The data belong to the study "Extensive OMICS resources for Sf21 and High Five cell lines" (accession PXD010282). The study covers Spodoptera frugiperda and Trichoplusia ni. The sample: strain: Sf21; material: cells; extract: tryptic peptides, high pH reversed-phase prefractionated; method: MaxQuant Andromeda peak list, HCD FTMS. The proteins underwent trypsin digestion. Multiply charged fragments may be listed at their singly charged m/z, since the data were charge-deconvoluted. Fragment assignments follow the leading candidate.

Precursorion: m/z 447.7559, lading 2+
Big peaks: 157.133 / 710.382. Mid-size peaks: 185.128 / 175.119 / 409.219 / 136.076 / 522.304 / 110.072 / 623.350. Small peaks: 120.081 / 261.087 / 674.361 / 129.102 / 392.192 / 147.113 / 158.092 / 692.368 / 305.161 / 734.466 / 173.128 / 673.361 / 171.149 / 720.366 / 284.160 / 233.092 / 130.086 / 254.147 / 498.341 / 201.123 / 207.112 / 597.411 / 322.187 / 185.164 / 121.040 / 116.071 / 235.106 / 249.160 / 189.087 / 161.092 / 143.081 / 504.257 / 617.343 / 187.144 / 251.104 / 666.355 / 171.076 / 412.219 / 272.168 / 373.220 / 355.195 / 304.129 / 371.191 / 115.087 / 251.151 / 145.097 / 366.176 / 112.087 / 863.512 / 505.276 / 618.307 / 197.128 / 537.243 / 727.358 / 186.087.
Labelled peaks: 175.12: y_1, 322.19: y_2, 409.22: y_3, 522.30: y_4, 623.35: y_5, 710.38: y_6, 185.13: b_2, 158.09: y_1-NH3, 305.16: y_2-NH3, 392.19: y_3-NH3, 505.28: y_4-NH3, 692.37: y_6-H2O, 254.15: b_3-H2O, 355.20: b_4-H2O, 157.13: a_2, 161.09: int ST-CO, 171.08: int ST-H2O, 173.13: int LS-CO, 189.09: int ST, 201.12: int LS, 207.11: int SF-CO, 235.11: int SF, 112.09: imm R-NH3, 120.08: imm F
Assignment: ALSTISFR (99%)
PTMs: none; Chemical formula: C40H67N11O12; Mass error: +0.2 ppm; Matched intensity: 65%; Bonds covered: 6 of 7; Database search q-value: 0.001; Measured neutral mass: 893.497 Da; Residues the ladder does not order: A1-L2